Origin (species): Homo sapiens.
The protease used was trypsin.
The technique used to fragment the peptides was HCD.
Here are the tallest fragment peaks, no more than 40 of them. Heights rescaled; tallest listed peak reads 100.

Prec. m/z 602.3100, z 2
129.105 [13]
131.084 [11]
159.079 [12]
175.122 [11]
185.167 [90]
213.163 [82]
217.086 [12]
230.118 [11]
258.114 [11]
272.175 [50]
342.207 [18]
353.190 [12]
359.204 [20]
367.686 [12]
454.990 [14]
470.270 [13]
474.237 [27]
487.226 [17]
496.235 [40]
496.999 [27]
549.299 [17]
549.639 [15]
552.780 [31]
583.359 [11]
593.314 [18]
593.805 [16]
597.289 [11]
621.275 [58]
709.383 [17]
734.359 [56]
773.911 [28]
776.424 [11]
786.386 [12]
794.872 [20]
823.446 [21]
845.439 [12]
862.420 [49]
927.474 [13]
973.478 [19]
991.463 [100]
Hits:
1) VLEQIM[Oxidation]DSPR [99%]
Calculated mass: 1202.5965 Da
Mass error: +7.4 ppm
Bonds covered: 9 of 9
Measured neutral mass: 1202.605 Da
Order not shown by the fragments: none
Ion assignments:
129.105 [13] none
131.084 [11] none
159.079 [12] none
175.122 [11] y1
185.167 [90] a2
213.163 [82] b2
217.086 [12] none
230.118 [11] internal-EQ-CO
258.114 [11] internal-EQ
272.175 [50] y2
342.207 [18] b3
353.190 [12] none
359.204 [20] y3
367.686 [12] y6 2+
454.990 [14] none
470.270 [13] b4
474.237 [27] y4
487.226 [17] y8-H2O 2+
496.235 [40] y8 2+
496.999 [27] none
549.299 [17] none
549.639 [15] none
552.780 [31] y9 2+
583.359 [11] b5
593.314 [18] parent-H2O 2+
593.805 [16] parent-NH3 2+
597.289 [11] none
621.275 [58] y5
709.383 [17] none
734.359 [56] y6
773.911 [28] none
776.424 [11] none
786.386 [12] none
794.872 [20] none
823.446 [21] none
845.439 [12] none
862.420 [49] y7
927.474 [13] none
973.478 [19] none
991.463 [100] y8